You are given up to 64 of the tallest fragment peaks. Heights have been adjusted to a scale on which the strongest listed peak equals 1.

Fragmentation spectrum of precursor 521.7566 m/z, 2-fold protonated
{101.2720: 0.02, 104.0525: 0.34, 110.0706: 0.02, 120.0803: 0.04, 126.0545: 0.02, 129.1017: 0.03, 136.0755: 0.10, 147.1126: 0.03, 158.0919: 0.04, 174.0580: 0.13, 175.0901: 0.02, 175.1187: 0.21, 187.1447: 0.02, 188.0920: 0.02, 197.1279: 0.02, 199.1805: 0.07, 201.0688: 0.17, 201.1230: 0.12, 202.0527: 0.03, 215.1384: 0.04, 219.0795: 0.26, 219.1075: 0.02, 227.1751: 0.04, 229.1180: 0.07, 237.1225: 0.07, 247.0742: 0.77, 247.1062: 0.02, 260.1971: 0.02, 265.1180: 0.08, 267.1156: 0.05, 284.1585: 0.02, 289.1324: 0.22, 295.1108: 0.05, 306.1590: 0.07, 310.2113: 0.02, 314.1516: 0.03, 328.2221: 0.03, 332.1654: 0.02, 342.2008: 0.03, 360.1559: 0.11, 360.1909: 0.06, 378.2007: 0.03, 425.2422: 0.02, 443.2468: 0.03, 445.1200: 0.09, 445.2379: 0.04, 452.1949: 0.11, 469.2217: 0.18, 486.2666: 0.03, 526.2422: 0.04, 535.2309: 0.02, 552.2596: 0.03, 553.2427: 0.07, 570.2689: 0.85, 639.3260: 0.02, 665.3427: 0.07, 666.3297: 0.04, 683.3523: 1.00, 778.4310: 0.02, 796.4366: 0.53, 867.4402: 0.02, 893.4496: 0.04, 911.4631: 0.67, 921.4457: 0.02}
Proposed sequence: MDLLPLHM[+15.9949]G
Assignment confidence: uncertain
Next best: MDLLP[+15.9949]LHMG, outside chance
Fragment annotation, assuming the first: {"104.0525": "immonium M", "110.0706": "immonium H", "199.1805": "int. LL-CO", "201.1230": "int. DL-CO", "219.0795": "a2", "227.1751": "int. LL", "229.1180": "int. DL", "247.0742": "b2", "332.1654": "a3", "342.2008": "int. DLL", "360.1559": "b3", "570.2689": "y5", "683.3523": "y6", "796.4366": "y7", "893.4496": "y8-H2O", "911.4631": "y8"}

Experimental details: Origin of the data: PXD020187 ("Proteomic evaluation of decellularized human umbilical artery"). Biological source: Homo sapiens. The sample: material: umbilical artery; treatment: decellularized (CHAPS then SDS detergent). Protease for the digest: trypsin. Mass spectrometer LTQ, fragmentation HCD.